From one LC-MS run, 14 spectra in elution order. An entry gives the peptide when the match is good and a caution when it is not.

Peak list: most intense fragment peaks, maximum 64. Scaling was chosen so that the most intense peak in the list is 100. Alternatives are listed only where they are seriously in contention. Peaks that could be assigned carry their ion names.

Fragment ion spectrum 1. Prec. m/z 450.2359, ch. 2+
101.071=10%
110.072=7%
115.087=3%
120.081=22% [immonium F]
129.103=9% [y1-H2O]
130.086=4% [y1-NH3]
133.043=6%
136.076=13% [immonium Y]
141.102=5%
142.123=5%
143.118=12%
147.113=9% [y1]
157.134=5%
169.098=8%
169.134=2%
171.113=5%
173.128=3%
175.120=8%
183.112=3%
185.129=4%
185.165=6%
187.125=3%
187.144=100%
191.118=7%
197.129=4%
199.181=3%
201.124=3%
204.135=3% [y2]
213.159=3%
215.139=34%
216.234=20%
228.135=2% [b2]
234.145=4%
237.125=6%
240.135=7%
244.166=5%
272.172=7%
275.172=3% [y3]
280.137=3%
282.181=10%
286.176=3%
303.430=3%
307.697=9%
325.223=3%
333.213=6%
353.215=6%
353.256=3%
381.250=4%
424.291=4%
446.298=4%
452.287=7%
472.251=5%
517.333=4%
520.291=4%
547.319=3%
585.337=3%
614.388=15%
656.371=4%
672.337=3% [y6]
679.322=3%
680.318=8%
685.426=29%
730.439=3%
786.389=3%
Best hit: INYSFAGK
Certainty: fairly confident
Precursor neutral mass: 898.457 Da
Likely also present: TIAPALVSK (2+), giving 215.139 -> b2 | 234.145 -> y2 | 286.176 -> b3 | 333.213 -> y3 | 446.298 -> y4 | 517.333 -> y5 | 614.388 -> y6 | 685.426 -> y7

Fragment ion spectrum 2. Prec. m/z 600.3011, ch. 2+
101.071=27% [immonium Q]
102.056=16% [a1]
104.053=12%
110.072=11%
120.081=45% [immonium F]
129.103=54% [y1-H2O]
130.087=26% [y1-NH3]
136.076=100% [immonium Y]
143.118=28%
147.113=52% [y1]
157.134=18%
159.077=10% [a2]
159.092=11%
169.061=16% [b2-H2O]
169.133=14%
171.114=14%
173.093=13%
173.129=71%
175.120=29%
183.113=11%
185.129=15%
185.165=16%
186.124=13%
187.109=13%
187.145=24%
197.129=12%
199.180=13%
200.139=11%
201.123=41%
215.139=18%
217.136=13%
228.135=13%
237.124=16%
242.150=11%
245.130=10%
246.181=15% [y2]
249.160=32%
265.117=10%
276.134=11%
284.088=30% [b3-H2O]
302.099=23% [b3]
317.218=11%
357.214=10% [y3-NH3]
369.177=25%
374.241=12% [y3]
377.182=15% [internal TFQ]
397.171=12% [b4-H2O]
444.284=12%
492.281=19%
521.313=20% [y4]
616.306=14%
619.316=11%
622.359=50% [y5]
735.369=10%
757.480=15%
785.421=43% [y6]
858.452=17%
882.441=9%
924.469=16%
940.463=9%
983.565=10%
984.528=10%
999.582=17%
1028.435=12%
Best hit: EGDLYTFQVK
Certainty: confident
Precursor neutral mass: 1198.588 Da

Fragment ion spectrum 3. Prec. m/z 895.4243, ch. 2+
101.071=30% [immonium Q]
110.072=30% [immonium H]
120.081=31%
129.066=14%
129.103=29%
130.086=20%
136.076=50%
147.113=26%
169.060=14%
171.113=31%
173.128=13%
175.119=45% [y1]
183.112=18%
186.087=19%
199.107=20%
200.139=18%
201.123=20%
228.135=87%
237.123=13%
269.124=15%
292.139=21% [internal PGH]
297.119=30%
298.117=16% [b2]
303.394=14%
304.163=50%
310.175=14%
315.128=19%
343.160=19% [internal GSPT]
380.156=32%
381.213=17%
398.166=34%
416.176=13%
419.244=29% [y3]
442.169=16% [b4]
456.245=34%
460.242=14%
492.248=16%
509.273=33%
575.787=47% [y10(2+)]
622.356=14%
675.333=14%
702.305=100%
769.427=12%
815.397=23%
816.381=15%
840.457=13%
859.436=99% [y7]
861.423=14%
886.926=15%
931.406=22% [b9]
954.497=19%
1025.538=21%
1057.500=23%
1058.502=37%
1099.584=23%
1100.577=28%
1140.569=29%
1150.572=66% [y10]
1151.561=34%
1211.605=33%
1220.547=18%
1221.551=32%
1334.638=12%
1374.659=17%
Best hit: (pyro)-QWGSPTPGHPEVDIMR
Certainty: fairly confident
Precursor neutral mass: 1788.834 Da

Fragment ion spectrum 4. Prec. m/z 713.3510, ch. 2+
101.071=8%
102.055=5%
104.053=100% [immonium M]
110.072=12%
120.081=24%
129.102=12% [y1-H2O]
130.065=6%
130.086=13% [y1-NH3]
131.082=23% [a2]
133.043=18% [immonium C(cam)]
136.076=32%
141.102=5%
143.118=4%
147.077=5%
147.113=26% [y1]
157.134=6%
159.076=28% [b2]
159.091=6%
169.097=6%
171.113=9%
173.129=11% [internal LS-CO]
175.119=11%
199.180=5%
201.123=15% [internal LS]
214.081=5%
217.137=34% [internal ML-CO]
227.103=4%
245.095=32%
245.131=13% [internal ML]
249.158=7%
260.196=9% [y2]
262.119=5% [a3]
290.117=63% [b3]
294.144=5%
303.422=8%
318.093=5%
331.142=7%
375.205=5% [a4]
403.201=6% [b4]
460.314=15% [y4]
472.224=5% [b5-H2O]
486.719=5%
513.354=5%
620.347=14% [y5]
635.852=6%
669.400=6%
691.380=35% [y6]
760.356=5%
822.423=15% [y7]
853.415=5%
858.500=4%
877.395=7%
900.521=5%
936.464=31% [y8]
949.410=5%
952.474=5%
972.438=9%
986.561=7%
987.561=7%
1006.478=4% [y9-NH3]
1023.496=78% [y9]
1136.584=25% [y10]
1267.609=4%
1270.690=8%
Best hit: SAMLSNMAC(cam)SLIK
Certainty: confident
Precursor neutral mass: 1424.687 Da

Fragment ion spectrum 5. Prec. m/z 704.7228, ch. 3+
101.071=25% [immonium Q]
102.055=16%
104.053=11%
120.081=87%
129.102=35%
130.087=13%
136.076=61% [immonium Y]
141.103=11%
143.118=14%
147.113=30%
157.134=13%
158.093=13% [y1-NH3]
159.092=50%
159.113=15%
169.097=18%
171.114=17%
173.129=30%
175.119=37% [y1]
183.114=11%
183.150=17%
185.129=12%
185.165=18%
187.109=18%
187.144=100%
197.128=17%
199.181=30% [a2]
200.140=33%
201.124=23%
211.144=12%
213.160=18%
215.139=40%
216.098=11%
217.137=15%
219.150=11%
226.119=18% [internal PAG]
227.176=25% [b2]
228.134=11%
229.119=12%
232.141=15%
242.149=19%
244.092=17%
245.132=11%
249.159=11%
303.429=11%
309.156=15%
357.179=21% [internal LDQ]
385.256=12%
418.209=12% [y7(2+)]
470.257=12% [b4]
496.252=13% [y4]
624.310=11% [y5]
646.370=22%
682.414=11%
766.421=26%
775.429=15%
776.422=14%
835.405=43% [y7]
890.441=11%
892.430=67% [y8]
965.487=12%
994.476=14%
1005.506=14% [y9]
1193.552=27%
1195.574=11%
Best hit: LLDQVVIPAGTLGPNQSYAR
Certainty: fairly confident
Precursor neutral mass: 2111.147 Da

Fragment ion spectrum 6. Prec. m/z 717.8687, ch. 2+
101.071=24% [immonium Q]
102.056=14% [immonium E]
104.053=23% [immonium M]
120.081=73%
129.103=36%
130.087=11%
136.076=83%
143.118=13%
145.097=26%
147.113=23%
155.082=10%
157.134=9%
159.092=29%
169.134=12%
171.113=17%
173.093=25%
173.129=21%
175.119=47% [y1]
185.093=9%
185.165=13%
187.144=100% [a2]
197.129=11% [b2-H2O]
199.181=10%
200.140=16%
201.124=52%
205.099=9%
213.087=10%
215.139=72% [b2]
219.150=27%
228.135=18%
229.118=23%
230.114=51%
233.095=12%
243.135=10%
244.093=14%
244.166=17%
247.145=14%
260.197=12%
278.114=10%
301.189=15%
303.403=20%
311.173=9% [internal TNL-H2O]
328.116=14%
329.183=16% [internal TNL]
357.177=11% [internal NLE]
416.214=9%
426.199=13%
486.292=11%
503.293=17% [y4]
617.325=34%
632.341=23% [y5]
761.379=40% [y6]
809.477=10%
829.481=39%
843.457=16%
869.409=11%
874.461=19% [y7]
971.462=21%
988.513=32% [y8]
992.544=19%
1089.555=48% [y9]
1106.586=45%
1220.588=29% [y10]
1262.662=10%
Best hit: TLMTNLEESLQR
Certainty: confident
Precursor neutral mass: 1433.723 Da

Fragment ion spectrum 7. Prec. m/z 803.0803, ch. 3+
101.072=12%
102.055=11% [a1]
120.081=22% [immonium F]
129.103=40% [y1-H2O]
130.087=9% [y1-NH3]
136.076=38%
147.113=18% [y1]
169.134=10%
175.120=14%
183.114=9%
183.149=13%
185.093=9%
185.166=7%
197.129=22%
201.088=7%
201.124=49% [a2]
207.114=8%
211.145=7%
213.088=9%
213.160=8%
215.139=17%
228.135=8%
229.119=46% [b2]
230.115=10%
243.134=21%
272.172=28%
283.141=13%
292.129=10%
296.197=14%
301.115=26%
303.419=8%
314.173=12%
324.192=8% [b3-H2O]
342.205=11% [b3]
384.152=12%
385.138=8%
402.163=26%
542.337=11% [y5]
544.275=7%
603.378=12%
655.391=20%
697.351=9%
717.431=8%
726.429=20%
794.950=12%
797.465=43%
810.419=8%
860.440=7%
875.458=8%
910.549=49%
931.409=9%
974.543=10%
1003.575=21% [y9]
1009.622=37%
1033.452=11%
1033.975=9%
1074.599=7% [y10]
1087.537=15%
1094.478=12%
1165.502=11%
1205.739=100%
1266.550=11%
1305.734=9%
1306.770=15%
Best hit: EVLEAFAAC(cam)NDLAPLHNPANLK
Certainty: fairly confident
Precursor neutral mass: 2406.219 Da

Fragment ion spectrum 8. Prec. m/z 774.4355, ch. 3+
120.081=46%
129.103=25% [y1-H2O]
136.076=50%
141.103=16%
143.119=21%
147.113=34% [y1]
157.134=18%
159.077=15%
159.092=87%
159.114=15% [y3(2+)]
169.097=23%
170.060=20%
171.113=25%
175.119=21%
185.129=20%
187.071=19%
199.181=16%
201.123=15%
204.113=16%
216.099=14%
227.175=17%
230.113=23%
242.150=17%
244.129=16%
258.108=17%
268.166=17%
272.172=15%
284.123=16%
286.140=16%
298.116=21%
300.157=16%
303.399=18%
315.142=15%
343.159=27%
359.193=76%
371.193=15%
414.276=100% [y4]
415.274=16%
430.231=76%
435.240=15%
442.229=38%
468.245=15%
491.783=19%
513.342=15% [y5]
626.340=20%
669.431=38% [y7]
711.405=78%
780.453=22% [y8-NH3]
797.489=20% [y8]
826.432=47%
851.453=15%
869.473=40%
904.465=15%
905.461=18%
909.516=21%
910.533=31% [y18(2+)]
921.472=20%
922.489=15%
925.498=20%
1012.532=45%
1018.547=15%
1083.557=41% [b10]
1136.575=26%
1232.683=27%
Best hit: ESLGDRPITNVSAALQGVVPGLK
Certainty: fairly confident
Precursor neutral mass: 2320.285 Da

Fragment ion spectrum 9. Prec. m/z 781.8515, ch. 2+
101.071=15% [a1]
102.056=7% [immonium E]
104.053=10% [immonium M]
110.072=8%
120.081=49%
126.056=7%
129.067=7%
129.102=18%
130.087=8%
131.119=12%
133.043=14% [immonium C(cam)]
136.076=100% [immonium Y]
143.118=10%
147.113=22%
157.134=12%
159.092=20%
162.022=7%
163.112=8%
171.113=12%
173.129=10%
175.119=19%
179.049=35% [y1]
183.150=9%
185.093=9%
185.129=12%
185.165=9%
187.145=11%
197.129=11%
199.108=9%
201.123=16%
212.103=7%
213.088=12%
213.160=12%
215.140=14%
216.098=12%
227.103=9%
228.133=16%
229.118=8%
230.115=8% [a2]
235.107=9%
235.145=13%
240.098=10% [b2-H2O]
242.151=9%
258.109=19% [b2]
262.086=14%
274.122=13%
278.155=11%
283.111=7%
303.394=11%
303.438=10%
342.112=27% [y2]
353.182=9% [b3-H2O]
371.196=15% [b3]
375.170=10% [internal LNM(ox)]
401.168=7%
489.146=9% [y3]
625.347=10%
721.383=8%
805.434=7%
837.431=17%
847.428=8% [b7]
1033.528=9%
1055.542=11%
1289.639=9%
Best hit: QELYEAILNM(ox)YC(cam)
Certainty: fairly confident
Precursor neutral mass: 1561.688 Da

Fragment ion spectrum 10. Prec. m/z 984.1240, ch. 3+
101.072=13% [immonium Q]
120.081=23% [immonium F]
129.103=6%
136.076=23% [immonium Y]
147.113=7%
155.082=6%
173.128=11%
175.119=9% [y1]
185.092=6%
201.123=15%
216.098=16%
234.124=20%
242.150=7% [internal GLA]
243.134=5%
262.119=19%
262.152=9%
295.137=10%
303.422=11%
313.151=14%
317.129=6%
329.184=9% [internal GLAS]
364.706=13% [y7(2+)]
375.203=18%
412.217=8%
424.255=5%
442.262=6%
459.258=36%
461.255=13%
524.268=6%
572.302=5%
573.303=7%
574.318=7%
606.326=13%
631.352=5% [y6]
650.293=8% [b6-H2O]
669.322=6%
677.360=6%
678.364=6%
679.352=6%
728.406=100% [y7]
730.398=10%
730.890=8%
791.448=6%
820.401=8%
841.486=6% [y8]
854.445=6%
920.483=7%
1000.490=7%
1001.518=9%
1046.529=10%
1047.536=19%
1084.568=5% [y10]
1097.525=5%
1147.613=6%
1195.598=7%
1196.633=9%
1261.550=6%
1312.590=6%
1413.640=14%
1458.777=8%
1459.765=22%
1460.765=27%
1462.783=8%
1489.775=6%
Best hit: GFTTNFDDLGQTDGSYFDQIPGLASQR
Certainty: tentative
Precursor neutral mass: 2949.350 Da

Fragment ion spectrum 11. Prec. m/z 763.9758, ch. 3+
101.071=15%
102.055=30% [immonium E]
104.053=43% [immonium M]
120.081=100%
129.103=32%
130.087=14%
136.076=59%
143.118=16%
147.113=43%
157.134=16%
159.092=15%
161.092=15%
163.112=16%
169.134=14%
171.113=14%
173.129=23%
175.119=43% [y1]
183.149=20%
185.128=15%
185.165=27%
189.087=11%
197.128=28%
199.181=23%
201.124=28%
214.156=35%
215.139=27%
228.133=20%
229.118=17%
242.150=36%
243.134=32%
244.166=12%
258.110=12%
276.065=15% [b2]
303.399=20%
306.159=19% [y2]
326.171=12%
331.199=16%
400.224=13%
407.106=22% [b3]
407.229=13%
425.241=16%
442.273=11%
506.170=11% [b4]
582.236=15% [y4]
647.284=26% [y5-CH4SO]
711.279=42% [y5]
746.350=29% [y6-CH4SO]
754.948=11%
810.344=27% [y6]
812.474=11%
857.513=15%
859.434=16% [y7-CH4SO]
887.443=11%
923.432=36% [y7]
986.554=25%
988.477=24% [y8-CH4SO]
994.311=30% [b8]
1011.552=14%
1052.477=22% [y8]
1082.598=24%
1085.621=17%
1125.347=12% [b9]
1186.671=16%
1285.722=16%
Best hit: C(cam)DMVDDEEMLELVEM(ox)EMR
Certainty: fairly confident
Precursor neutral mass: 2288.906 Da

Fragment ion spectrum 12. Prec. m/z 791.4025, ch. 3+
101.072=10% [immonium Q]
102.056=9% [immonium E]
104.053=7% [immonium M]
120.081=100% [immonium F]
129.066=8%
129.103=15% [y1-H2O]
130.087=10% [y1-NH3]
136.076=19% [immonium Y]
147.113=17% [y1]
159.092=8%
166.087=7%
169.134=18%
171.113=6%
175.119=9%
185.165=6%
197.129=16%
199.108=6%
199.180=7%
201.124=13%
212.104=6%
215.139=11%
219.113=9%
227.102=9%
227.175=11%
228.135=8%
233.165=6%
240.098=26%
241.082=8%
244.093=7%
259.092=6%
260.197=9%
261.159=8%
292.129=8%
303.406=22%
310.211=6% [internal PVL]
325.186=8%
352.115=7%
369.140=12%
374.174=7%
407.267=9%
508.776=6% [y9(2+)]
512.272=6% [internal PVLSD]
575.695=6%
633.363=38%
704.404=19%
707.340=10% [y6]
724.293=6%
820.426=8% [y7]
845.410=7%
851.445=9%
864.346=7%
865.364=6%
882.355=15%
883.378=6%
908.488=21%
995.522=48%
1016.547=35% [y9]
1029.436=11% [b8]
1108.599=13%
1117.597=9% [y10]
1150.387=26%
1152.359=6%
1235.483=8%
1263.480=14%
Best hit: M(ox)NQYETVFILTPVLSDVQMK
Certainty: fairly confident
Precursor neutral mass: 2371.186 Da

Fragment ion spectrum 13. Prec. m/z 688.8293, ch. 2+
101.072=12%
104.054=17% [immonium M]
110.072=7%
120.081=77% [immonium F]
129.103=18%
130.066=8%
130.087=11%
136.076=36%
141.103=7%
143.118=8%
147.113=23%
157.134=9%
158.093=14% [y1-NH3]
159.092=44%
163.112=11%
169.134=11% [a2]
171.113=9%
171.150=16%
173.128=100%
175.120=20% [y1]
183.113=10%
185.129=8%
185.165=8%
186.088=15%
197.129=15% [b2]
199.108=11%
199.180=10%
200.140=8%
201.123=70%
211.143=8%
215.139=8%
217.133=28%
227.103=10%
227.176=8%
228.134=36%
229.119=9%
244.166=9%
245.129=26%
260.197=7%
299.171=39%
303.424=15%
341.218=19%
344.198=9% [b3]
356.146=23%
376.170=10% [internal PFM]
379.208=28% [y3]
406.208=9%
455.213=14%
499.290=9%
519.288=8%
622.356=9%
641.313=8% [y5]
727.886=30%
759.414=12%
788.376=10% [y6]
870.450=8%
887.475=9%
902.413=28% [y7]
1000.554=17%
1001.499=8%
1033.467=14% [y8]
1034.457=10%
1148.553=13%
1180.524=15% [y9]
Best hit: VPFMNFFDGFR
Certainty: confident
Precursor neutral mass: 1375.644 Da

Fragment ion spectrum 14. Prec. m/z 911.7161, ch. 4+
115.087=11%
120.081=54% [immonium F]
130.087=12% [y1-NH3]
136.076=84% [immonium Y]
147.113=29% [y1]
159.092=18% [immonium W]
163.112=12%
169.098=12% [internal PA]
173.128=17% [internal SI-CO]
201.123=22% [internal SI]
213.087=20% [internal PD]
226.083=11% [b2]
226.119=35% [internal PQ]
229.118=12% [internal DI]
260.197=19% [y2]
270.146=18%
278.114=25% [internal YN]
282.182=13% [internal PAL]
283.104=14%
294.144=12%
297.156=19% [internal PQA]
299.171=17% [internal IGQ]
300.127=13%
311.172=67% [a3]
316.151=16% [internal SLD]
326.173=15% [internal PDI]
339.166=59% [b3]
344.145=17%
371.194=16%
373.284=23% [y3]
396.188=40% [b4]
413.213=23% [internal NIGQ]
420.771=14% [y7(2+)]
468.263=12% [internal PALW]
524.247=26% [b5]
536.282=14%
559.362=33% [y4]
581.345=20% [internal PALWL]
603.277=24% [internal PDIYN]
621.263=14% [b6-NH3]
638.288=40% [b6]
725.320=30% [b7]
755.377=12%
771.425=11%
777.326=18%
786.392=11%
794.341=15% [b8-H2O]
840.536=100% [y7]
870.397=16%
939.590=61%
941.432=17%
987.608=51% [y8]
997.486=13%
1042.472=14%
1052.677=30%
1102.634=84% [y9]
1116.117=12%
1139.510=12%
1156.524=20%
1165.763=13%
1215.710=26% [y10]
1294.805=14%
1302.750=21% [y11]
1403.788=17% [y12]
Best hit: (pyro)-QNIGQNSSPDIYNPQAGSITTATSLDFPALWLLK
Certainty: fairly confident
Precursor neutral mass: 3642.835 Da

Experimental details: Protease: trypsin. The spectra were recorded with HCD fragmentation.